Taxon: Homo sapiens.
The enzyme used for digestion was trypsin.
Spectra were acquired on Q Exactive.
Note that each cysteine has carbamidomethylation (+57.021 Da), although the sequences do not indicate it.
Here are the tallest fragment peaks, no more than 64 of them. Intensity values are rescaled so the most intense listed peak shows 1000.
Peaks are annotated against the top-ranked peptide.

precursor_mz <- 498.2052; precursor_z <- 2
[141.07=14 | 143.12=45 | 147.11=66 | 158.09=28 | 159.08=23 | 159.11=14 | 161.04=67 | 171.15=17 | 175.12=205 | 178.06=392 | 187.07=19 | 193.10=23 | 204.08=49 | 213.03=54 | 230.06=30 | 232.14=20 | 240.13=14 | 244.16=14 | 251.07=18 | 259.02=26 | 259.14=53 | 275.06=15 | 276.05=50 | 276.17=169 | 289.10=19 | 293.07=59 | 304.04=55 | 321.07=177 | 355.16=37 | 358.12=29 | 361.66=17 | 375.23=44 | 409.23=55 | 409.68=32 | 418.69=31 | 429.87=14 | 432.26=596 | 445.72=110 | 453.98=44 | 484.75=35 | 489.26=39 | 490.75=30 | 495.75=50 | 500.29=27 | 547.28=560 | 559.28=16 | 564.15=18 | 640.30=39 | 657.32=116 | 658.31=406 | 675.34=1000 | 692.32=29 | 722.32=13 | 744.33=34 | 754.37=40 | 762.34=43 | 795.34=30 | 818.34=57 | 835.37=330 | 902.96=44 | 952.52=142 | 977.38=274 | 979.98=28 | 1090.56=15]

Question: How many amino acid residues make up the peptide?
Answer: 8 amino acid residues.

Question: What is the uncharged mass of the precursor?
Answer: 994.396 Da = 2 × (m/z − 1.00728).

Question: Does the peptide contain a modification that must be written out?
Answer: Negative.

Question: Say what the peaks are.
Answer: y1 at 175.12 | y2 at 276.17 | y3 at 375.23 | y4 at 432.26 | y5 at 547.28 | y6 at 675.34 | y7 at 835.37 | b2 at 321.07 | b4 at 564.15 | y1-NH3 at 158.09 | y2-NH3 at 259.14 | y6-H2O at 657.32 | y6-NH3 at 658.31 | y7-NH3 at 818.34 | y7-NH3++ at 409.68 | a2 at 293.07 | int. CQ at 289.10

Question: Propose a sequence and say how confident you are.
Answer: CCQDGVTR
Match probability: 99%

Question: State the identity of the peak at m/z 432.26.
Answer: You are looking at y4 at m/z 432.26, which corresponds to the last 4 residues (GVTR), charge 1+.

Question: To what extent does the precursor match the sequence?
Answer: -0.2 ppm, based on a calculated m/z of 498.2053.

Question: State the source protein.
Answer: Complement C4-A (C4A, P0C0L4), residues 702 to 709 (not unique: other genes encoding it, 1).

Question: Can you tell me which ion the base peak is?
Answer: The peak at m/z 675.34 is the ion y6, which here means the last 6 residues (QDGVTR), charge 1+.